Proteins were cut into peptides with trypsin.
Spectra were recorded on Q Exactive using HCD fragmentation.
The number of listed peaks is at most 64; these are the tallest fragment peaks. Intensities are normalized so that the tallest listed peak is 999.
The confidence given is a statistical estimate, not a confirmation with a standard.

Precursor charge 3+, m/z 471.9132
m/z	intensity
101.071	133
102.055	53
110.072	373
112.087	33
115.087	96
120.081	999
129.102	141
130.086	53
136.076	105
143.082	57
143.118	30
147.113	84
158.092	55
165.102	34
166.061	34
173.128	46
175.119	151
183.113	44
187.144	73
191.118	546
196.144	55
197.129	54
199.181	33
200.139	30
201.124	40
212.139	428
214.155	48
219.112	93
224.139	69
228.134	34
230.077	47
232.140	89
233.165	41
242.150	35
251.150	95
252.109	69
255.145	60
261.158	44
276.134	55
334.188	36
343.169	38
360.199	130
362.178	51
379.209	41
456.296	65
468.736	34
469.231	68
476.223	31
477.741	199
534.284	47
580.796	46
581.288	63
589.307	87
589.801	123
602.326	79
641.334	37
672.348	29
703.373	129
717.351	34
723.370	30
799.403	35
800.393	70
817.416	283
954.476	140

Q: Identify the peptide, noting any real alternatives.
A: AFQLHNTELQGR [high]

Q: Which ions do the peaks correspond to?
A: 101.071 imm(Q) | 102.055 imm(E) | 110.072 imm(H) | 112.087 imm(R-NH3) | 120.081 imm(F) | 158.092 y1-NH3 | 175.119 y1 | 191.118 a2 | 214.155 int QL-CO | 219.112 b2 | 232.140 y2 | 242.150 int QL | 251.150 int LH | 252.109 int HN | 276.134 int FQ | 343.169 y3-NH3 | 360.199 y3 | 379.209 int QLH | 468.736 y8-H2O(2+) | 469.231 y8-NH3(2+) | 477.741 y8(2+) | 534.284 y9(2+) | 589.307 y10-H2O(2+) | 589.801 y10-NH3(2+) | 602.326 y5 | 703.373 y6 | 799.403 y7-H2O | 800.393 y7-NH3 | 817.416 y7 | 954.476 y8

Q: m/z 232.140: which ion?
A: mz=232.140; ion=y2; description=the last 2 residues (GR), charge 1+

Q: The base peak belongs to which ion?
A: The ion observed at m/z 120.081 is imm(F). It represents the immonium ion of phenylalanine.